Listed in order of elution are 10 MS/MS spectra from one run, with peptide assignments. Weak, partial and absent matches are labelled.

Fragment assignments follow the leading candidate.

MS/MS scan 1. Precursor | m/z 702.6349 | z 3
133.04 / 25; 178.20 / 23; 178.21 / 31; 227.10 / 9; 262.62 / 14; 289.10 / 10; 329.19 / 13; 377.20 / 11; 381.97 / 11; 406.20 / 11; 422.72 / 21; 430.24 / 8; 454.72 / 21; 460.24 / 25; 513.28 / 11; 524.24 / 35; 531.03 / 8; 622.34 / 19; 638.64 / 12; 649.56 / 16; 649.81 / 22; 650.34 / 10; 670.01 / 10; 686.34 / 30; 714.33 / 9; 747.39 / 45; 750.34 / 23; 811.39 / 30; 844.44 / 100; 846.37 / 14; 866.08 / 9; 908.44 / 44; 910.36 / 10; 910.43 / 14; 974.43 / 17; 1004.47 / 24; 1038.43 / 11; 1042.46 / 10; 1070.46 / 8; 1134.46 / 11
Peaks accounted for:
mz,ion
329.19,y3
430.24,y4
714.33,y6
811.39,y7
406.20,y7^2+
908.44,y8
454.72,y8^2+
524.24,b2
750.34,b4
910.36,b5
1038.43,b6
513.28,y5-CH4SO
650.34,y6-CH4SO
747.39,y7-CH4SO
844.44,y8-CH4SO
422.72,y8-CH4SO^2+
1004.47,y9-CH4SO
133.04,immonium C(cam)
Suggested sequence: [TMT6plex]-MM[Dioxidation]PEC[Carbamidomethyl]QC[Carbamidomethyl]PPHM[Oxidation]TGPR (prob. 50%); else [TMT6plex]-M[Dioxidation]MPEC[Carbamidomethyl]QC[Carbamidomethyl]PPHM[Oxidation]TGPR (prob. 40%)
Positional isomers that this scan does not fully resolve.
From protein: Prolow-density lipoprotein receptor-related protein 1 (Lrp1, Q91ZX7); Organism: Mus musculus

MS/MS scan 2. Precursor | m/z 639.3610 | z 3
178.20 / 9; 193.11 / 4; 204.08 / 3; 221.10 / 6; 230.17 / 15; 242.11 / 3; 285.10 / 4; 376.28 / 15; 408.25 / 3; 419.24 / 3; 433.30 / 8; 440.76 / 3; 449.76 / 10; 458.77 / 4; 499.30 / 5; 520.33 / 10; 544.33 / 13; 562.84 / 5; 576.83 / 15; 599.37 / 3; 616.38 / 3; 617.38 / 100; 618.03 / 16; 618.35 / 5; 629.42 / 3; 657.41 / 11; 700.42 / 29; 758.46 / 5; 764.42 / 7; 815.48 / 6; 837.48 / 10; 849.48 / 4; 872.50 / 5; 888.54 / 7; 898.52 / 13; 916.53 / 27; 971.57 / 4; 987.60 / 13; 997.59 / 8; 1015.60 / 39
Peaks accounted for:
mz,ion
376.28,y1
433.30,y2
520.33,y3
617.38,y4
764.42,y5
544.33,b3
657.41,b4
758.46,b5
815.48,b6
408.25,b6^2+
916.53,b7
458.77,b7^2+
1015.60,b8
576.83,b9^2+
599.37,y4-H2O
700.42,y5-CH4SO
837.48,y6-CH4SO
898.52,b7-H2O
449.76,b7-H2O^2+
997.59,b8-H2O
499.30,b8-H2O^2+
629.42,a4
888.54,a7
987.60,a8
618.03,p-CH4SO^3+
242.11,int(PSG)
285.10,int(HM[Oxidation])
230.17,whole tag
Suggested sequence: K[TMT6plex]GEITGTVHM[Oxidation]PSGK[TMT6plex] (prob. 65%); else [TMT6plex]-KGEITGTVHM[Oxidation]PSGK[TMT6plex] (prob. 35%)
Positional isomers that this scan does not fully resolve.
From protein: Filamin-B (Flnb, Q80X90); Organism: Mus musculus

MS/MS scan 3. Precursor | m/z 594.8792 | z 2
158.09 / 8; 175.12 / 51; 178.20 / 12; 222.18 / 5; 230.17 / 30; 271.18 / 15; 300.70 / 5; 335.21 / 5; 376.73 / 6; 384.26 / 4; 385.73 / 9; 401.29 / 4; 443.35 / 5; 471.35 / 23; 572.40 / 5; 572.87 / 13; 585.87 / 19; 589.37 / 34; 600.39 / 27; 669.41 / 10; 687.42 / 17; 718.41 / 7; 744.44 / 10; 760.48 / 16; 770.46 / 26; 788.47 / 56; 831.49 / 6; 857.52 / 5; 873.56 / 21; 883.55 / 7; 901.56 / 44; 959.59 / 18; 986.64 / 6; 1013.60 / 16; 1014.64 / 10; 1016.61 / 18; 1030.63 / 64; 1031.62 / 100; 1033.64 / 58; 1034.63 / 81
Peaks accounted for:
mz,ion
175.12,y1
401.29,y3
589.37,y5
718.41,y6
831.49,y7
471.35,b2
600.39,b3
687.42,b4
788.47,b5
901.56,b6
1014.64,b7
158.09,y1-NH3
271.18,y2-NH3
384.26,y3-NH3
669.41,b4-H2O
335.21,b4-H2O^2+
770.46,b5-H2O
385.73,b5-H2O^2+
883.55,b6-H2O
443.35,a2
572.40,a3
760.48,a5
873.56,a6
986.64,a7
585.87,p-H2O^2+
230.17,whole tag
Suggested sequence: [TMT6plex]-KLESTLIR (prob. 75%); else K[TMT6plex]LESTLIR (prob. 20%)
Positional isomers that this scan does not fully resolve.
From protein: Dipeptidyl peptidase 2 (Dpp7, Q9ET22); Organism: Mus musculus

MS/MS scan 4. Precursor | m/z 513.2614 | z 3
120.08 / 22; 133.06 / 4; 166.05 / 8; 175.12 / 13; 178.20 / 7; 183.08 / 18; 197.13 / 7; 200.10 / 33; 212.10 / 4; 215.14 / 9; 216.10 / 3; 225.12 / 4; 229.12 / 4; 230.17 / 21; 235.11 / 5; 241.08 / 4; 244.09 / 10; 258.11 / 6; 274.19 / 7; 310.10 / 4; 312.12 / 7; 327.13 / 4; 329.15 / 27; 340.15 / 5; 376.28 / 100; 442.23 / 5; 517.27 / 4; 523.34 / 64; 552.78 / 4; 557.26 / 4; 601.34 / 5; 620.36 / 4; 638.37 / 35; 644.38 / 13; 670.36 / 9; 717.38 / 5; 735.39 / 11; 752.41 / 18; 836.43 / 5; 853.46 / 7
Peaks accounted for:
mz,ion
376.28,y1
523.34,y2
638.37,y3
752.41,y4
853.46,y5
200.10,b2
329.15,b3
442.23,b4
557.26,b5
620.36,y3-H2O
735.39,y4-NH3
836.43,y5-NH3
183.08,b2-NH3
312.12,b3-NH3
216.10,int(TN)
229.12,int(ID)
244.09,int(DQ)
258.11,int(QE)
120.08,immonium F
230.17,whole tag
Suggested sequence: AQEIDQTNDFK[TMT6plex] (prob. 99%)
Chemical formula: C63[13C]4H105N16[15N]O24; Mass error: +0.1 ppm; Cleavages seen: 9 of 10; From protein: Isovaleryl-CoA dehydrogenase, mitochondrial (Ivd, Q9JHI5); Organism: Mus musculus; Order not fixed by the main ion series: A1-Q2

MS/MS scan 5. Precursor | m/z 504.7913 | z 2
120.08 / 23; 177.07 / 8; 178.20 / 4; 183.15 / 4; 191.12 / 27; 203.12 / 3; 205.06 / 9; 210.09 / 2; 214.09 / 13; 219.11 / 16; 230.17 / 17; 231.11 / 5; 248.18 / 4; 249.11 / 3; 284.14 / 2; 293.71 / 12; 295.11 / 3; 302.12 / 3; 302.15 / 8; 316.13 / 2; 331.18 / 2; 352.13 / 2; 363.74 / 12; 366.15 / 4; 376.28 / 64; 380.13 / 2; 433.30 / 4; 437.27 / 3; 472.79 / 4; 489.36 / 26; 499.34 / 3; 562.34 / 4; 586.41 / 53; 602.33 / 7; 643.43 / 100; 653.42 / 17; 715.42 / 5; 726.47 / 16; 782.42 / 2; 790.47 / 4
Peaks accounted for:
mz,ion
376.28,y1
489.36,y2
586.41,y3
643.43,y4
790.47,y5
219.11,b2
366.15,b3
726.47,y5-CH4SO
302.15,b3-CH4SO
191.12,a2
472.79,p-CH4SO^2+
177.07,int(M[Oxidation]G-CO)
205.06,int(M[Oxidation]G)
295.11,int(FM[Oxidation])
302.12,int(M[Oxidation]GP)
352.13,int(FM[Oxidation]G)
120.08,immonium F
230.17,whole tag
Suggested sequence: AFM[Oxidation]GPLK[TMT6plex] (prob. 99%)
Chemical formula: C44[13C]4H78N9[15N]O11S; Mass error: +0.4 ppm; Cleavages seen: 5 of 6; From protein: Large ribosomal subunit protein uL3 (Rpl3, P27659); Organism: Mus musculus; Order not fixed by the main ion series: A1-F2

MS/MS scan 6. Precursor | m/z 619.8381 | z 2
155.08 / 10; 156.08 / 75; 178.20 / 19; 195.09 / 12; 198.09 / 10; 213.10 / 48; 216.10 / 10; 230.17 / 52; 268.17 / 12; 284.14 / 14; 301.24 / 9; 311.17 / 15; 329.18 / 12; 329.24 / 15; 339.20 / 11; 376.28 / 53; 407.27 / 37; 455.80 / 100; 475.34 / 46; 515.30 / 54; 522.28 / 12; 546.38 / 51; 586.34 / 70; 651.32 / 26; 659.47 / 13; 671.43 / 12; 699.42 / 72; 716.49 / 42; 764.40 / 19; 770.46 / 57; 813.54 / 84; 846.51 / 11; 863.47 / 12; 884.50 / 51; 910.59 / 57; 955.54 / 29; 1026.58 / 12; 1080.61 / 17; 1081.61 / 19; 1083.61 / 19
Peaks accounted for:
mz,ion
156.08,y1
213.10,y2
284.14,y3
329.24,b1
515.30,b3
586.34,b4
699.42,b5
770.46,b6
884.50,b7
955.54,b8
1026.58,b9
195.09,y2-H2O
301.24,a1
671.43,a5
230.17,whole tag
Suggested sequence: [TMT6plex]-VADALANAAGH (prob. 99%)
Chemical formula: C50[13C]4H88N15[15N]O17; Mass error: -0.1 ppm; Cleavages seen: 9 of 10; Order not fixed by the main ion series: A2-D3

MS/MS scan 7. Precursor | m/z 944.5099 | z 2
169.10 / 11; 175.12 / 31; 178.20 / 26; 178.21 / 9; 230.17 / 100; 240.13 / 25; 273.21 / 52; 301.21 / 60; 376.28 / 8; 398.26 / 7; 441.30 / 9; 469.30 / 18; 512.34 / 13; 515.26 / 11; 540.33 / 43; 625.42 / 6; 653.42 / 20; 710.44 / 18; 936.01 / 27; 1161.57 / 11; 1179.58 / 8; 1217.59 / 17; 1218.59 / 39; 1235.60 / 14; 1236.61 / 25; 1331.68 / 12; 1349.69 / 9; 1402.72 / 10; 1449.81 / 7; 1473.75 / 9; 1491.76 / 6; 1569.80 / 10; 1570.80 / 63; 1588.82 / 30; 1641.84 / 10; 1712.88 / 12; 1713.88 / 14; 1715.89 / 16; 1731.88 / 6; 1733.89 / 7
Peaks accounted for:
mz,ion
175.12,y1
1235.60,y11
301.21,b1
398.26,b2
469.30,b3
540.33,b4
653.42,b5
710.44,b6
1217.59,y11-H2O
1569.80,y15-H2O
273.21,a1
441.30,a3
512.34,a4
625.42,a5
169.10,int(PA)
240.13,int(PAA)
230.17,whole tag
Suggested sequence: [TMT6plex]-APAAIGP[Oxidation]YSQAVQVDR (prob. 30%)

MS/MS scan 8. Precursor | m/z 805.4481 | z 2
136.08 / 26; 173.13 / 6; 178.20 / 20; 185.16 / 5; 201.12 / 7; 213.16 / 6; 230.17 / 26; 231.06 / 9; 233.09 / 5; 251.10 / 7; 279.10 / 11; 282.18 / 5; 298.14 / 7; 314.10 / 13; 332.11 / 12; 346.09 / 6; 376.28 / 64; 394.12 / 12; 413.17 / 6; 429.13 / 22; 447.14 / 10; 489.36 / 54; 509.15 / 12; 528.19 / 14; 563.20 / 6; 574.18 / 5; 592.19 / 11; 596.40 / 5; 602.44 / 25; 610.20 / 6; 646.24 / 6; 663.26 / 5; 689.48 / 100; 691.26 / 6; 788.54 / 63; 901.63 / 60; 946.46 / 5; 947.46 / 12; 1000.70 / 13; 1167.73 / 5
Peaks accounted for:
mz,ion
376.28,y1
489.36,y2
602.44,y3
689.48,y4
788.54,y5
901.63,y6
1000.70,y7
279.10,b2
394.12,b3
509.15,b4
610.20,b5
592.19,b5-H2O
691.26,b6-H2O
251.10,a2
173.13,int(TV-CO)
185.16,int(VL-CO)
201.12,int(TV)
213.16,int(VL)
231.06,int(DD)
314.10,int(DDT-H2O)
332.11,int(DDT)
346.09,int(DDD)
447.14,int(DDDT)
136.08,immonium Y
230.17,whole tag
Suggested sequence: YDDDTVLVSLLK[TMT6plex] (prob. 99%)
Chemical formula: C70[13C]4H121N14[15N]O24; Mass error: +0.2 ppm; Cleavages seen: 10 of 11; From protein: Ubiquitin-like modifier-activating enzyme ATG7 (Atg7, Q9D906); Organism: Mus musculus; Order not fixed by the main ion series: Y1-D2

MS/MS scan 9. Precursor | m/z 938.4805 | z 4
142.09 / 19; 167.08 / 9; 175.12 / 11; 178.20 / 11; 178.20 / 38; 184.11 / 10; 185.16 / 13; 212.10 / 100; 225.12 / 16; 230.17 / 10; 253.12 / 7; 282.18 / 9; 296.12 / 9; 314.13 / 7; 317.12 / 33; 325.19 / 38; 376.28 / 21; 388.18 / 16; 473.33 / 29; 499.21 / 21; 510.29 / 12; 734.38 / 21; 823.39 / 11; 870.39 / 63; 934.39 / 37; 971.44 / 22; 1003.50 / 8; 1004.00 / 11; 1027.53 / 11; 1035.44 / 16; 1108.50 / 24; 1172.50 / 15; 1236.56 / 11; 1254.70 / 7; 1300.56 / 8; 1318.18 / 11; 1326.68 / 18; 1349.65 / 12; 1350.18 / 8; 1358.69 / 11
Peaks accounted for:
mz,ion
175.12,y1
934.39,y7
1035.44,y8
1172.50,y9
1300.56,y10
1358.69,y23^2+
971.44,y8-CH4SO
1108.50,y9-CH4SO
1236.56,y10-CH4SO
1349.65,y11-CH4SO
870.39,y14-NH3^2+
1326.68,y23-CH4SO^2+
1350.18,y23-NH3^2+
185.16,a2
282.18,int(PAL)
296.12,int(PSE-H2O)
314.13,int(PSE)
325.19,int(IPN)
499.21,int(PSEGQ)
510.29,int(PALVE)
Suggested sequence: VIPNLPSEGQPALVEIHSLETLLQHTPEQEEM[Oxidation]R (prob. 55%)

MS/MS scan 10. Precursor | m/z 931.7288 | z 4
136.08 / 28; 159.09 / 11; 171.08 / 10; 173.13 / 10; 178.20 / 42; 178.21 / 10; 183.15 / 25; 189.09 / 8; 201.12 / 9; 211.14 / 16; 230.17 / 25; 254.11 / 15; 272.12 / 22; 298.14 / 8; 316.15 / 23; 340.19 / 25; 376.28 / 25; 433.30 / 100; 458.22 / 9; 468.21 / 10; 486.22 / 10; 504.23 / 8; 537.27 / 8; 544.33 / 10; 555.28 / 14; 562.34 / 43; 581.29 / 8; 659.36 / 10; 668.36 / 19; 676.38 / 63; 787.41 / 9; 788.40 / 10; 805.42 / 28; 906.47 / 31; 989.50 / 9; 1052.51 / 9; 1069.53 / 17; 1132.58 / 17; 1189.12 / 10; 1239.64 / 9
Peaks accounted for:
mz,ion
376.28,y1
433.30,y2
562.34,y3
676.38,y4
805.42,y5
906.47,y6
1069.53,y7
1239.64,y9
189.09,b2
504.23,b5
544.33,y3-H2O
659.36,y4-NH3
787.41,y5-H2O
788.40,y5-NH3
1052.51,y7-NH3
171.08,b2-H2O
272.12,b3-H2O
486.22,b5-H2O
173.13,int(TV-CO)
183.15,int(LP-CO)
201.12,int(TV)
211.14,int(LP)
298.14,int(TVD-H2O)
316.15,int(TVD)
340.19,int(PIE)
458.22,int(IESQ)
555.28,int(PIESQ)
668.36,int(PIESQL)
136.08,immonium Y
159.09,immonium W
230.17,whole tag
Suggested sequence: TSTVDLPIESQLLWQLDREM[Oxidation]LGLYTENEGK[TMT6plex] (prob. 85%)
Chemical formula: C161[13C]4H264N39[15N]O55S; Mass error: -1.5 ppm; Cleavages seen: 10 of 29; From protein: Heat shock 70 kDa protein 4 (Hspa4, Q571M2); Organism: Mus musculus; Order not fixed by the main ion series: T1-S2, T3-D5, L6-L21, G22-L23

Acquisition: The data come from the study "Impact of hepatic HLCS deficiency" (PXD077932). The biological source of the sample is Mus musculus. Sample details: run type: fraction series; material: liver; genotype: Hlcs floxed; time: 24 h fasted; tmt mix: eGFP-injected control and iCre-injected Hlcs liver knockout; fraction: 13. enzyme=trypsin. Instrument = Orbitrap Fusion Lumos; fragmentation = HCD.